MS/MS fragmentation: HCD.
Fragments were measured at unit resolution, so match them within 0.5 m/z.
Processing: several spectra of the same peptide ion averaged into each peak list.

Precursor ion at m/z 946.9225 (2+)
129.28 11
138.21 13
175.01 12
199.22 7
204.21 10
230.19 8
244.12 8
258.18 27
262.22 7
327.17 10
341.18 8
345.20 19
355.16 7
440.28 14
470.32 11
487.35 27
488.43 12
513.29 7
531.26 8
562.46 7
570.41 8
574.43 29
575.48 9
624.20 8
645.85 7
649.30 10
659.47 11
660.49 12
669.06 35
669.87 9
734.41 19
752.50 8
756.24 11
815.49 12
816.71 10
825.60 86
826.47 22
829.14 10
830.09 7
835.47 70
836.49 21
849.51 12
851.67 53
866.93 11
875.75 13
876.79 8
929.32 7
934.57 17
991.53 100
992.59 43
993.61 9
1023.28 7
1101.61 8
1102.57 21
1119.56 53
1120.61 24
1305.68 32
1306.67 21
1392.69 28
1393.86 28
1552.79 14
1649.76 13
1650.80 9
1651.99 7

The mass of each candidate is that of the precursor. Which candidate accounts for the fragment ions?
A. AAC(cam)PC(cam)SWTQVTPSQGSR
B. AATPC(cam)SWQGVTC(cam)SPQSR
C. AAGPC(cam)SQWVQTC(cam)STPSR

B = AATPC(cam)SWQGVTC(cam)SPQSR. The b and y ion matches total 6 for A, 17 for B and 3 for C.

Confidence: confident
Explained peaks: y2 262.22; y4 487.35; y5 574.43; y6 734.41; y7 835.47; y8 934.57; y9 991.53; y10 1119.56; y11 1305.68; y12 1392.69; y13 1552.79; y14 1649.76; y14^2+ 825.60; b3 244.12; b4 341.18; y4-NH3 470.32; y10-H2O 1101.61; y10-NH3 1102.57; y15-H2O^2+ 866.93; b6-H2O 570.41; y5 iso1 575.48; y7 iso1 836.49; y9 iso1 992.59; y10 iso1 1120.61; y11 iso1 1306.67; y12 iso1 1393.86; y14 iso1 1650.80